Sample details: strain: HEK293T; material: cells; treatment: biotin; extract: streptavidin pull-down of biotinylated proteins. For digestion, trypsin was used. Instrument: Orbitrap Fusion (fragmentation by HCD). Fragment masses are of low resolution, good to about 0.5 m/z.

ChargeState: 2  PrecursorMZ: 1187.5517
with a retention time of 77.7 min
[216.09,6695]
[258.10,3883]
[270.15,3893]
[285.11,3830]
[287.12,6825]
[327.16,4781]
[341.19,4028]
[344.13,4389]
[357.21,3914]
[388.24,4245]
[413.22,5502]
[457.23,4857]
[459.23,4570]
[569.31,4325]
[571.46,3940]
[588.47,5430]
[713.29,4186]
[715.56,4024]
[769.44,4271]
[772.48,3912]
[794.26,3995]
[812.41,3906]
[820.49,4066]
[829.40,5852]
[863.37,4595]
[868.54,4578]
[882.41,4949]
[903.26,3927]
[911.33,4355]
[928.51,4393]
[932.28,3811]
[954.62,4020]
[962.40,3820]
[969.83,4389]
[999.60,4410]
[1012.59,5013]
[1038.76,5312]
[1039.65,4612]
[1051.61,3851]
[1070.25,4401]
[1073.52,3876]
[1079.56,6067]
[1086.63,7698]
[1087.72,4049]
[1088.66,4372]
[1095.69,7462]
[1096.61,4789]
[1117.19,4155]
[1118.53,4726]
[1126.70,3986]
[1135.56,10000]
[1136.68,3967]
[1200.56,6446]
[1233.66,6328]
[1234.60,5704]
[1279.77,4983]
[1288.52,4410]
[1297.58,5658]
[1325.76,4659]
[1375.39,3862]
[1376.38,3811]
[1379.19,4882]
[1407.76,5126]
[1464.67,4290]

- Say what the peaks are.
  - 388.24: y3+ +QLK
- 459.23: y4+ +A
- 588.47: y5+ +E
- 772.48: y7+ +AL
- 829.40: y8+ +G
- 928.51: y9+ +V
- 999.60: y10+ +A
- 1086.63: y11+ +S
- 1233.66: y12+ +F
- 1070.25: b9+
- 1288.52: b11+ +AF
- 1375.39: b12+ +S
- 1087.72: y11+ isotope
- 1234.60: y12+ isotope
- 1376.38: b12+ isotope

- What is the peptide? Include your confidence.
  YQGSC(cam)GAC(cam)WAFSAVGALEAQLK 99%